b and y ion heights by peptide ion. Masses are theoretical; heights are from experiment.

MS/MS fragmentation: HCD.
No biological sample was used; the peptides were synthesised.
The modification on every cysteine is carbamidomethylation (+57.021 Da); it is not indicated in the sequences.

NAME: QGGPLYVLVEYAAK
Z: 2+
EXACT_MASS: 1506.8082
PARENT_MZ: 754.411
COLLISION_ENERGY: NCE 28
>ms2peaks
147.11;186 = y1+
186.09;39 = b2+
218.15;121 = y2+
243.11;319 = b3+
289.19;159 = y3+
340.16;67 = b4+
452.25;309 = y4+
453.25;418 = b5+
581.29;326 = y5+
616.31;290 = b6+
633.36;711 = y11++
661.87;112 = y12++
680.36;372 = y6+
690.38;49 = y13++
715.38;167 = b7+
793.45;728 = y7+
828.46;116 = b8+
892.51;1000 = y8+
927.53;201 = b9+
1055.58;825 = y9+
1056.57;620 = b10+
1168.66;115 = y10+
1265.71;282 = y11+

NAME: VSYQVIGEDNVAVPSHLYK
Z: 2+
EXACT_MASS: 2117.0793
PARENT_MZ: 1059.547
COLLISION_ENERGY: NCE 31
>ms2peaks
187.11;48 = b2+
310.18;83 = y2+
423.26;50 = y3+
478.23;370 = b4+
577.30;188 = b5+
690.38;63 = b6+
744.40;1000 = y6+
843.47;124 = y7+
914.51;156 = y8+
1127.62;71 = y10+
1242.65;139 = y11+
1371.69;72 = y12+
1428.71;609 = y13+
1541.80;227 = y14+
1640.86;105 = y15+

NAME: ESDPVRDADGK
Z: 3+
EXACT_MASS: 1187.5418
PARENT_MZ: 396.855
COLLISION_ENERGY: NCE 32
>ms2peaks
147.11;239 = y1+
204.13;956 = y2+
217.08;29 = b2+
319.16;58 = y3+
331.17;83 = y6++
380.70;170 = y7++
390.20;88 = y4+
429.23;1000 = y8++
486.74;109 = y9++
505.23;45 = y5+
530.26;34 = y10++
661.33;68 = y6+
760.39;62 = y7+
857.45;51 = y8+

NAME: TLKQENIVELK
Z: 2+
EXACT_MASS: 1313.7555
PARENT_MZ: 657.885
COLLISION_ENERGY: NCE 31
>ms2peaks
147.11;419 = y1+
215.14;210 = b2+
260.20;538 = y2+
389.24;291 = y3+
471.29;50 = b4+
488.31;235 = y4+
528.29;46 = b9++
550.82;1000 = y9++
600.34;46 = b5+
607.36;83 = y10++
714.38;95 = b6+
715.43;120 = y6+
827.46;151 = b7+
844.48;333 = y7+
926.53;38 = b8+
972.54;537 = y8+
1055.57;133 = b9+
1100.63;473 = y9+

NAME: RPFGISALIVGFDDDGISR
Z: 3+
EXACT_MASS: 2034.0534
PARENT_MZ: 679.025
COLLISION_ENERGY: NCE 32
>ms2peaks
175.12;117 = y1+
201.12;39 = b3++
262.15;52 = y2+
365.21;132 = b7++
421.75;122 = b8++
432.26;287 = y4+
462.71;39 = y8++
478.29;56 = b9++
540.75;36 = y10++
547.28;220 = y5+
658.37;33 = b6+
662.31;234 = y6+
729.40;452 = b7+
777.34;318 = y7+
802.41;21 = b15++
842.49;864 = b8+
924.41;289 = y8+
955.57;537 = b9+
981.43;1000 = y9+
1054.64;91 = b10+
1080.50;396 = y10+
1111.66;91 = b11+
1193.58;33 = y11+

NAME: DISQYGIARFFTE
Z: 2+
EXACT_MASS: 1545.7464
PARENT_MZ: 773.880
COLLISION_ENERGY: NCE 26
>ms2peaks
148.06;102 = y1+
229.12;429 = b2+
249.11;512 = y2+
316.15;96 = b3+
396.18;68 = y3+
444.21;144 = b4+
502.76;53 = b9++
543.24;40 = y4+
552.28;36 = y9++
576.30;29 = b10++
607.27;207 = b5+
616.31;31 = y10++
649.83;18 = b11++
659.82;79 = y11++
664.29;77 = b6+
699.35;243 = y5+
700.35;99 = b12++
770.38;548 = y6+
777.38;58 = b7+
848.41;26 = b8+
883.47;155 = y7+
940.49;1000 = y8+
1004.52;182 = b9+
1103.55;671 = y9+
1151.58;149 = b10+
1231.61;92 = y10+
1298.65;267 = b11+
1318.64;223 = y11+
1399.70;35 = b12+

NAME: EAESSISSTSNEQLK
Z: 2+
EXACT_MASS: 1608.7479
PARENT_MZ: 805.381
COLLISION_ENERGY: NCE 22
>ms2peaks
147.11;90 = y1+
201.09;89 = b2+
260.20;85 = y2+
330.13;129 = b3+
417.16;60 = b4+
504.19;102 = b5+
617.28;124 = b6+
631.34;77 = y5+
705.34;146 = y13++
718.37;188 = y6+
819.42;184 = y7+
906.45;332 = y8+
993.48;1000 = y9+
1106.57;216 = y10+
1193.60;102 = y11+
1280.63;127 = y12+

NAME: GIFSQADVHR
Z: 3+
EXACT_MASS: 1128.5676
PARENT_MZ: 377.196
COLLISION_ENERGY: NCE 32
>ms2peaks
156.59;45 = y2++
171.11;208 = b2+
175.12;602 = y1+
206.13;84 = y3++
263.64;30 = y4++
299.16;43 = y5++
312.18;360 = y2+
406.70;90 = y7++
411.25;729 = y3+
480.24;14 = y8++
526.27;510 = y4+
597.31;1000 = y5+
725.37;316 = y6+
812.40;377 = y7+

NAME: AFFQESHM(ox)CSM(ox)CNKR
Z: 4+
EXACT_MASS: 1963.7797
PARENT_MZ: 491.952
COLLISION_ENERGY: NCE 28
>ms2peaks
175.12;64 = y1+
219.11;255 = b2+
242.11;7 = y5+++
366.18;17 = b3+
406.18;11 = y6++
417.26;9 = y3+
419.16;17 = y9+++
448.18;46 = y10+++
486.20;16 = y7++
491.19;49 = y11+++
533.88;89 = y12+++
559.71;45 = y8++
577.29;38 = y4+
582.90;1000 = y13+++
623.28;10 = b5+
628.24;56 = y9++
631.92;81 = y14+++
671.76;131 = y10++
724.32;13 = y5+
736.28;351 = y11++
800.31;104 = y12++
873.84;14 = y13++
971.39;12 = y7+

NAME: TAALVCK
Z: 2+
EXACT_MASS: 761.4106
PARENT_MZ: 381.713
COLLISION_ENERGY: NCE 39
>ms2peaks
147.11;461 = y1+
173.09;418 = b2+
244.13;66 = b3+
307.14;1000 = y2+
406.21;226 = y3+
590.33;79 = y5+